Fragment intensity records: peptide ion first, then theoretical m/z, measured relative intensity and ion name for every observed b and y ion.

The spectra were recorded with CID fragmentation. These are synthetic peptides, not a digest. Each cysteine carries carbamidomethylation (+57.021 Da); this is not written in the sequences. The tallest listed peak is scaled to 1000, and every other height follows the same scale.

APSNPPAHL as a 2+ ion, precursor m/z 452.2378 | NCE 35
132.102		10 = y1
169.097		80 = b2
219.129		40 = y4²⁺
256.129		50 = b3
267.655		160 = y5²⁺
269.161		70 = y2
324.677		50 = y6²⁺
340.198		10 = y3
368.193		60 = y7²⁺
370.172		350 = b4
386.690		990 = b8²⁺
416.719		760 = y8²⁺
437.251		140 = y4
467.225		10 = b5
534.303		1000 = y5
635.315		100 = b7
648.346		120 = y6
735.378		310 = y7
772.374		40 = b8

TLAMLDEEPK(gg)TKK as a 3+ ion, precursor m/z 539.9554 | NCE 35
215.139		50 = b2
286.176		10 = b3
601.325		30 = y9²⁺
666.845		90 = y10²⁺
702.364		1000 = y11²⁺

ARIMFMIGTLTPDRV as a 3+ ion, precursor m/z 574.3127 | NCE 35
228.146		10 = b2
243.637		70 = y4²⁺
274.187		30 = y2
294.161		30 = y5²⁺
341.230		70 = b3
350.703		20 = y6²⁺
375.693		70 = b6²⁺
389.214		30 = y3
401.227		40 = y7²⁺
429.738		50 = y8²⁺
432.235		160 = b7²⁺
460.746		100 = b8²⁺
472.270		70 = b4
486.267		900 = y4
511.270		280 = b9²⁺
551.800		270 = y10²⁺
567.812		50 = b10²⁺
587.315		860 = y5
618.336		1000 = b11²⁺
619.338		230 = b5
625.334		10 = y11²⁺
666.862		30 = b12²⁺
690.854		30 = y12²⁺
700.399		60 = y6
724.375		20 = b13²⁺
747.396		20 = y13²⁺
750.379		230 = b6
801.446		90 = y7
802.426		200 = b14²⁺
858.468		50 = y8
863.463		190 = b7
920.484		50 = b8
1021.532		70 = b9

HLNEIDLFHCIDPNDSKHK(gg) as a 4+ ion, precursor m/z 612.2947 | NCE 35
243.461		20 = y5³⁺
251.150		60 = b2
261.156		60 = y1
307.174		40 = y4²⁺
313.826		10 = y7³⁺
364.688		10 = y5²⁺
389.863		20 = y9³⁺
398.215		70 = y2
418.219		10 = b7²⁺
421.709		30 = y6²⁺
427.201		10 = b10³⁺
443.207		20 = y10³⁺
464.896		20 = b11³⁺
470.236		620 = y7²⁺
488.893		80 = y11³⁺
491.753		20 = b8²⁺
494.236		50 = b4
503.238		40 = b12³⁺
526.310		60 = y3
527.749		80 = y8²⁺
535.589		30 = b13³⁺
537.916		40 = y12³⁺
560.283		60 = b9²⁺
573.603		60 = b14³⁺
575.611		140 = y13³⁺
584.291		90 = y9²⁺
640.298		40 = b10²⁺
640.956		30 = b16³⁺
651.648		30 = y15³⁺
664.307		70 = y10²⁺
683.655		30 = b17³⁺
694.662		40 = y16³⁺
696.840		70 = b11²⁺
722.347		110 = b6
728.369		90 = y5
729.341		60 = b18³⁺
732.676		100 = y17³⁺
732.836		170 = y11²⁺
754.354		1000 = b12²⁺
770.371		60 = y18³⁺
802.880		20 = b13²⁺
806.370		50 = y12²⁺
835.431		50 = b7
842.411		20 = y6
859.901		50 = b14²⁺
917.415		70 = b15²⁺
920.426		30 = y14²⁺
939.464		40 = y7
976.968		10 = y15²⁺
982.499		50 = b8
1024.978		30 = b17²⁺
1041.489		20 = y16²⁺

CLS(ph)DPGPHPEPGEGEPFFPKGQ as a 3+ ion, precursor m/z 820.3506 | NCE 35
274.122		50 = b2
332.193		30 = y3
410.721		240 = y7²⁺
429.246		310 = y4
441.120		40 = b3
556.147		180 = b4
576.314		140 = y5
585.718		10 = b10²⁺
645.312		180 = y12²⁺
723.382		40 = y6
727.276		40 = b13²⁺
758.359		80 = y14²⁺
875.415		30 = y16²⁺
903.926		10 = y17²⁺
942.369		20 = b17²⁺
944.333		30 = b8
952.452		1000 = y18²⁺
1006.499		60 = y9
1009.966		50 = y19²⁺
1015.903		70 = b18²⁺
1093.465		70 = y20²⁺
1128.477		10 = b20²⁺
1170.429		20 = b10
1289.616		20 = y12
1639.609		10 = b15

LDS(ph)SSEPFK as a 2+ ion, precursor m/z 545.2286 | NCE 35
229.118		450 = b2
260.642		20 = y4²⁺
294.181		50 = y2
304.158		10 = y5²⁺
391.234		1000 = y3
396.117		200 = b3
431.173		10 = y7²⁺
483.149		20 = b4
488.687		150 = y8²⁺
520.277		180 = y4
570.181		20 = b5
607.309		270 = y5
694.341		310 = y6
699.223		130 = b6
796.276		30 = b7
861.339		600 = y7
943.344		40 = b8
976.366		250 = y8

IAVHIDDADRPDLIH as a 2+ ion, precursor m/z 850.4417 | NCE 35
269.161		40 = y2
382.245		120 = y3
382.701		20 = b7²⁺
421.256		230 = b4
497.272		10 = y4
534.340		290 = b5
553.783		20 = b10²⁺
594.325		180 = y5
640.318		80 = y11²⁺
649.367		230 = b6
659.823		230 = b12²⁺
708.847		1000 = y12²⁺
716.365		770 = b13²⁺
750.426		770 = y6
758.381		620 = y13²⁺
764.394		430 = b7
772.907		720 = b14²⁺
793.900		90 = y14²⁺
835.431		70 = b8

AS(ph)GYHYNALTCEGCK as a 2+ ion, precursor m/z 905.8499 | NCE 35
307.143		40 = y2
364.165		190 = y3
434.189		60 = y7²⁺
437.150		10 = b7²⁺
459.128		20 = b4
469.707		60 = y8²⁺
472.669		10 = b8²⁺
493.208		100 = y4
529.211		60 = b9²⁺
579.734		30 = b10²⁺
596.186		60 = b5
608.260		130 = y10²⁺
653.238		310 = y5
659.750		40 = b11²⁺
676.790		370 = y11²⁺
724.271		70 = b12²⁺
752.782		20 = b13²⁺
754.286		460 = y6
758.321		220 = y12²⁺
759.250		140 = b6
786.832		1000 = y13²⁺
832.797		300 = b14²⁺
867.370		260 = y7
870.331		200 = y14²⁺
873.293		1000 = b7
938.407		180 = y8
944.330		30 = b8
1052.450		360 = y9
1057.414		110 = b9
1158.462		30 = b10
1215.513		410 = y10
1318.492		40 = b11
1352.572		80 = y11
1447.535		50 = b12
1504.556		20 = b13

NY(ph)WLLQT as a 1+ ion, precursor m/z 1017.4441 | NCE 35
358.080		50 = b2
474.292		30 = y4
544.159		190 = b3
657.243		490 = b4
660.372		80 = y5
770.327		880 = b5
898.386		1000 = b6
903.401		20 = y6